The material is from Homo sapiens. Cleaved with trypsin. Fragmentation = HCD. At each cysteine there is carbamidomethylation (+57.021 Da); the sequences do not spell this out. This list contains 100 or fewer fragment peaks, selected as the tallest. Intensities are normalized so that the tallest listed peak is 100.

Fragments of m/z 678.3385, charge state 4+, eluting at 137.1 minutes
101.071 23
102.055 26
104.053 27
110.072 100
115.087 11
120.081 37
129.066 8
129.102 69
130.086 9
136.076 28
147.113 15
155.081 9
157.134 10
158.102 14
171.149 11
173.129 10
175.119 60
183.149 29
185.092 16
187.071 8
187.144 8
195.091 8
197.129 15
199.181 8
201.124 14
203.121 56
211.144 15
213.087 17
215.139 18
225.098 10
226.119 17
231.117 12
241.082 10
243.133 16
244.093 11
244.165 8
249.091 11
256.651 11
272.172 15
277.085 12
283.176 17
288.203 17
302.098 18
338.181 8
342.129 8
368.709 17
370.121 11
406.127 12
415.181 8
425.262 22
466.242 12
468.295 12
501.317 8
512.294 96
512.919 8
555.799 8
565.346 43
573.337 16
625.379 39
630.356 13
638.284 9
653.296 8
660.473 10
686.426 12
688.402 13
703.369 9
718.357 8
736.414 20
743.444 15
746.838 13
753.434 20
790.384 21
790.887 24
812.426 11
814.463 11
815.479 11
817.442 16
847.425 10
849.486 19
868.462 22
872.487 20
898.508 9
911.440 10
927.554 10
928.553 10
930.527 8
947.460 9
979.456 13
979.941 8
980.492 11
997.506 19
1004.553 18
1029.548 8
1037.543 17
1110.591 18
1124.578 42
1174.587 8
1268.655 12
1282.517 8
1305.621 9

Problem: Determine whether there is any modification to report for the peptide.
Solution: Yes. Modification entry: oxidation on M1.

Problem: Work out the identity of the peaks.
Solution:
  175.119 y1 +R
  288.203 y2 +L
  425.262 y3 +H
  512.294 y4 +S
  256.651 y4(2+)
  625.379 y5 +L
  753.434 y6 +Q
  868.462 y7 +D
  997.506 y8 +E
  1110.591 y9 +L
  555.799 y9(2+)
  1268.655 y11 +GT
  703.369 y12(2+) +H
  512.919 y13(3+) +M
  277.085 b2 +M[Oxidation]E
  406.127 b3 +E
  1174.587 b10
  1305.621 b11 +M
  979.456 b17(2+)
  736.414 y6-NH3
  368.709 y6-NH3(2+)
  213.087 b2-CH4SO
  342.129 b3-CH4SO
  249.091 a2
  338.181 internal LSH
  466.242 internal QLSH
  101.071 imm. Q
  102.055 imm. E
  104.053 imm. M
  110.072 imm. H

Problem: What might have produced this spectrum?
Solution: M[Oxidation]EEIGRISIEMHGTLEDQLSHLR (confidence 0.99)